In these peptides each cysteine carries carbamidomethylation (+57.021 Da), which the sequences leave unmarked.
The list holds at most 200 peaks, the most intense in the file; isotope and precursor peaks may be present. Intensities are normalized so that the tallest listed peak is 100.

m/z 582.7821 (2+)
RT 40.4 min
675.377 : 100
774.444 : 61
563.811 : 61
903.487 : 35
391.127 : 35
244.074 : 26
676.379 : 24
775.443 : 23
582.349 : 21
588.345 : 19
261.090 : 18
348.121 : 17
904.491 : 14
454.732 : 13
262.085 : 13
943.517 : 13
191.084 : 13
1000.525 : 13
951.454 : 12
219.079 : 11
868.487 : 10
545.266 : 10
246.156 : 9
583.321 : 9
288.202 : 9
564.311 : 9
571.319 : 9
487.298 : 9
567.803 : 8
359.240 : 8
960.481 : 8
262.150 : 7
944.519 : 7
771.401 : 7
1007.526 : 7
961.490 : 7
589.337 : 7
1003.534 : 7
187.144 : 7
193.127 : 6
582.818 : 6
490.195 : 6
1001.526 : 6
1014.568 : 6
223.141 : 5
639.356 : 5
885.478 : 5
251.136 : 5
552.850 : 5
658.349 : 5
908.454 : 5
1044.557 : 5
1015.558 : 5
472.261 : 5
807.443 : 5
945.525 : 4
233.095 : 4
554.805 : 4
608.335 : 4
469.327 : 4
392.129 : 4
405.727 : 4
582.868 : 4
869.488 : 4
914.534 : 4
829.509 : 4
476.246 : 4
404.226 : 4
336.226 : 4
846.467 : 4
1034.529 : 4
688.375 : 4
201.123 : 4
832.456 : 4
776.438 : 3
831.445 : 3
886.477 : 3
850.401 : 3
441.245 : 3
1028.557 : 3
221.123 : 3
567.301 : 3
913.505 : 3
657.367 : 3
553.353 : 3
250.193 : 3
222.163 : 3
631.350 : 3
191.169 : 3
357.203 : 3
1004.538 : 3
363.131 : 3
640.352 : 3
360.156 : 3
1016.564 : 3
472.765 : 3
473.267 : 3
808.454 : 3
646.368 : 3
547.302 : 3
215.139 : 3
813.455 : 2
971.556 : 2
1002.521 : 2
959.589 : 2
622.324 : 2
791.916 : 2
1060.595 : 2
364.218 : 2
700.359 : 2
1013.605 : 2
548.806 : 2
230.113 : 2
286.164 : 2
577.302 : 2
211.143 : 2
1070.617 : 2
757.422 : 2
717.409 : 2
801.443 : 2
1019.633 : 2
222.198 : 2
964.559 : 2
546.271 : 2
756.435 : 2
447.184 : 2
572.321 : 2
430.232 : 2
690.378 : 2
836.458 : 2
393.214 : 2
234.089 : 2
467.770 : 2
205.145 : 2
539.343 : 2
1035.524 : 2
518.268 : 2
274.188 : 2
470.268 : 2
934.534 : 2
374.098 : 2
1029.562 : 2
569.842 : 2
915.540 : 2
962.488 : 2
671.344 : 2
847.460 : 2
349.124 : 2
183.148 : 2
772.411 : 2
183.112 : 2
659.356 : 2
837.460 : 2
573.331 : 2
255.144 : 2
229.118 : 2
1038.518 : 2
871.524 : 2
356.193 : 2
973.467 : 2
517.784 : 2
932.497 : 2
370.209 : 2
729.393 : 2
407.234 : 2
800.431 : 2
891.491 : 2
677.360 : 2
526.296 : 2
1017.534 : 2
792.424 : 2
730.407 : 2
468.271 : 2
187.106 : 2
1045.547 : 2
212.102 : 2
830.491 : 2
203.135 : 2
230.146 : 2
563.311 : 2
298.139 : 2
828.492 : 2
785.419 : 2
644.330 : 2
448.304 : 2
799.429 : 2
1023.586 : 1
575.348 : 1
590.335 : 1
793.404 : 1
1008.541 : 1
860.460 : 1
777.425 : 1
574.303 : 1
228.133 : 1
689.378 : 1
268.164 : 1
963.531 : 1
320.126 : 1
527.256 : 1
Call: (+43.01)-SMEVSTQLAR
Certainty: probable, 90%
Modifications: carbamylation on the N-terminus | Molecular formula: C46H81N15O18S | Monoisotopic mass: 1163.5605 Da | Intensity explained: 42% | Cleavages seen: 8 of 9 | Residues whose order the peaks leave open: A9-R10
Ion assignments: 187.106 = internal VS; 201.123 = internal EV-CO; 212.102 = internal TQ-H2O; 229.118 = internal EV; 230.113 = internal TQ; 233.095 = internal ME-CO; 234.089 = a2; 244.074 = b2-H2O; 246.156 = y2; 261.090 = internal ME; 262.085 = b2; 286.164 = y5-NH3++; 359.240 = y3; 360.156 = internal MEV; 363.131 = a3; 391.127 = b3; 392.129 = b3 13C; 430.232 = internal STQL; 470.268 = y4-NH3; 487.298 = y4; 490.195 = b4; 571.319 = y5-NH3; 572.321 = y5-NH3 13C; 588.345 = y5; 657.367 = y6-H2O; 658.349 = y6-NH3; 659.356 = y6-NH3 13C; 675.377 = y6; 676.379 = y6 13C; 756.435 = y7-H2O; 757.422 = y7-NH3; 774.444 = y7; 775.443 = y7 13C; 885.478 = y8-H2O; 886.477 = y8-H2O 13C; 903.487 = y8; 904.491 = y8 13C; 1034.529 = y9; 1035.524 = y9 13C

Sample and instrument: Sample organism: Homo sapiens. Recorded for this sample: strain: BT-474; material: cultured breast cancer cells; extract: full proteome, hydrophilic strong anion exchange fractionation; fraction: 4. Proteins were cut into peptides with trypsin. Spectra were acquired by HCD fragmentation.